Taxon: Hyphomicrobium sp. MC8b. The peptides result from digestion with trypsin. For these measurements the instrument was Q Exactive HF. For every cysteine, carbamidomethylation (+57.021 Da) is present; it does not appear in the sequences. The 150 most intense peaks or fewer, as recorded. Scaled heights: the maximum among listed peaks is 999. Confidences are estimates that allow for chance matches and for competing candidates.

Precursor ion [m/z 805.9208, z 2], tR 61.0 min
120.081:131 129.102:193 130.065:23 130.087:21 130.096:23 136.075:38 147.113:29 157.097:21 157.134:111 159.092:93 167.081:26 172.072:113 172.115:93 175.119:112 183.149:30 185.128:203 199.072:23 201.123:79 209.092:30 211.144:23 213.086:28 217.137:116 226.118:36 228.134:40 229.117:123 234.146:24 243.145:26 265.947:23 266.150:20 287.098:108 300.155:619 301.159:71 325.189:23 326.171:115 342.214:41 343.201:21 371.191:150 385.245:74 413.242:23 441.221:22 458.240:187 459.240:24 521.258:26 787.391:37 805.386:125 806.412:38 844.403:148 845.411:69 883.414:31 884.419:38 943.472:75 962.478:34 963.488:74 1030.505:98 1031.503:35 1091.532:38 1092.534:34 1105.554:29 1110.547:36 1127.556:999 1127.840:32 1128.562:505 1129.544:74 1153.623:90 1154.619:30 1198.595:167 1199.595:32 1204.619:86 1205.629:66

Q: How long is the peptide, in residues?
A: Residue count: 15.

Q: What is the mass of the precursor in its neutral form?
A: Evaluating 2 × (m/z − 1.00728) gives 1609.827 Da.

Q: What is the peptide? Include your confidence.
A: LADLAPSVGNSQPWR [near certain]

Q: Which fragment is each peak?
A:
- 1127.556: y10
- 300.155: b3
- 1128.562: y10 13C
- 185.128: b2
- 129.102: internal VG-CO
- 1198.595: y11
- 371.191: internal ADLA
- 844.403: y7
- 229.117: internal DL
- 172.072: internal GN
- 175.119: y1
- 157.134: a2
- 1030.505: y9
- 159.092: imm(W)
- 201.123: internal DL-CO
- 943.472: y8
- 385.245: a4
- 301.159: b3 13C
- 845.411: y7 13C
- 226.118: internal QP
- 1031.503: y9 13C
- 1199.595: y11 13C
- 413.242: b4
- 441.221: y3-NH3
- 157.097: internal VG

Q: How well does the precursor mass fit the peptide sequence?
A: By calculation the m/z is 805.9179, which means an error of +3.6 ppm.

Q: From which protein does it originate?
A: uroporphyrinogen-III C-methyltransferase (SAMN04488557_0508, A0A1I7MVT6, Hyphomicrobium facile), residues 48 to 62; it is shared, with other genes numbering 1.

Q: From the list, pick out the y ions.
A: y1, y7, y8, y9, y10 and y11.

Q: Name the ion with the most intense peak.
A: m/z 1127.556 is identified as y10, representing the last 10 residues (PSVGNSQPWR), charge 1+.